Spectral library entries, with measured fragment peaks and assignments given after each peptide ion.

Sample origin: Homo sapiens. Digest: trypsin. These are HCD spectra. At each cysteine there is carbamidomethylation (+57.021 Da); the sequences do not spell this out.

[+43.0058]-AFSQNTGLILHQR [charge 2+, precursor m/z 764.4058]
110.072   80% [imm H], 120.081   100% [imm F],
129.103   14%, 136.076   19%,
175.119   41% [y1], 191.119   12%,
216.099   20% [int SQ], 239.115   14%,
262.119   69% [b2], 303.177   59% [y2],
330.138   20% [int SQN], 331.140   25% [b3-H2O],
349.150   25% [b3], 382.117   17%,
418.218   22%, 439.207   12%,
440.237   85% [y3], 469.149   16%,
477.213   13% [b4], 526.307   14% [y9²⁺],
553.320   100% [y4], 581.822   24% [y10-NH3²⁺],
590.336   16% [y10²⁺], 625.334   27% [y11-NH3²⁺],
633.833   95%, 657.315   47%,
666.404   56% [y5], 692.298   21% [b6],
698.378   14% [y12-H2O²⁺], 698.878   19% [y12-NH3²⁺],
707.381   63% [y12²⁺], 731.306   17% [b7-H2O],
734.394   25%, 740.338   16%,
742.899   68%, 746.879   13%,
747.370   14%, 751.666   16%,
752.002   13%, 752.334   14%,
753.328   22%, 755.406   15% [precursor-H2O²⁺],
755.890   75% [precursor-NH3²⁺], 757.666   21%,
758.000   33%, 758.332   26%,
779.496   20% [y6], 836.511   97% [y7],
862.416   13% [b8], 868.356   15%,
937.558   58% [y8], 973.522   18%,
982.397   26%, 1034.574   20% [y9-NH3],
1051.601   94% [y9], 1060.566   15%,
1083.622   18%, 1095.496   19%,
1147.596   16%, 1162.628   15% [y10-NH3],
1179.654   26% [y10], 1266.688   30% [y11],
1311.570   12%, 1412.606   13%
Estimated confidence: 99%